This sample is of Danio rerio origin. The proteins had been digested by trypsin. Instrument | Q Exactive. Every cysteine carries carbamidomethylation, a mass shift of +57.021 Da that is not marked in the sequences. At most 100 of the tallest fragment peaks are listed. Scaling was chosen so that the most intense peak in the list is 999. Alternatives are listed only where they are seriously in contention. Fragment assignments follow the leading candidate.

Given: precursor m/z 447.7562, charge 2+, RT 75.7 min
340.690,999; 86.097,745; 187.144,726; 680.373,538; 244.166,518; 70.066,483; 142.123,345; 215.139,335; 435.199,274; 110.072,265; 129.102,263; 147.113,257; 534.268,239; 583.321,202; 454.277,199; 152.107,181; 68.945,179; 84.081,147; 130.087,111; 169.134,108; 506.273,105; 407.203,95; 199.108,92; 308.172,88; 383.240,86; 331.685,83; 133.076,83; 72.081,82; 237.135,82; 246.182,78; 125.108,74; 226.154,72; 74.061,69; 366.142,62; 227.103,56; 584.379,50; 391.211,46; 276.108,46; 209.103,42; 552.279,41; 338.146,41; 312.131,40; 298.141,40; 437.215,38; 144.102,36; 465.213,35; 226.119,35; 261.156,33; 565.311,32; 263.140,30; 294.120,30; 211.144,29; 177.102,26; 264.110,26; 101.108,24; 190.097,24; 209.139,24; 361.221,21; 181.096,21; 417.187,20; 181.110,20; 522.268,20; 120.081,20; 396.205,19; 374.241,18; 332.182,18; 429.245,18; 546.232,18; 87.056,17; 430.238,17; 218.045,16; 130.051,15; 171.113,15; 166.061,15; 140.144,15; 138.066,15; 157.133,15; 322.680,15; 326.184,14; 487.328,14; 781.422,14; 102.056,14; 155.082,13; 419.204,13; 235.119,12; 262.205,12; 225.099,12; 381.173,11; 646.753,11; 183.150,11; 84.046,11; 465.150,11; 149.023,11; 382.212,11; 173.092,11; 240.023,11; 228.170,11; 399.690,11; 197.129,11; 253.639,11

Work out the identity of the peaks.
147.113 = y1, 246.182 = y2, 383.240 = y3, 454.277 = y4, 583.321 = y5, 680.373 = y6, 340.690 = y6++, 781.422 = y7, 391.211 = y7++, 215.139 = b2, 129.102 = y1-H2O, 130.087 = y1-NH3, 228.170 = y2-H2O, 565.311 = y5-H2O, 331.685 = y6-H2O++, 382.212 = y7-H2O++, 197.129 = b2-H2O, 187.144 = a2, 171.113 = internal TP-CO, 181.096 = internal TP-H2O, 181.110 = internal AH-CO, 199.108 = internal TP, 209.103 = internal AH, 209.139 = internal HV-CO, 227.103 = internal PE, 237.135 = internal HV, 298.141 = internal PEA, 308.172 = internal AHV, 338.146 = internal EAH, 435.199 = internal PEAH, 437.215 = internal EAHV, 534.268 = internal PEAHV, 70.066 = imm. P, 72.081 = imm. V, 74.061 = imm. T, 84.046 = imm. E-H2O, 84.081 = imm. K-NH3, 86.097 = imm. L/I, 101.108 = imm. K, 102.056 = imm. E, 110.072 = imm. H

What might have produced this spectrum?
LTPEAHVK
Match confidence: near certain

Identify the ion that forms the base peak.
At m/z 340.690: y6++, corresponding to the last 6 residues (PEAHVK), charge 2+.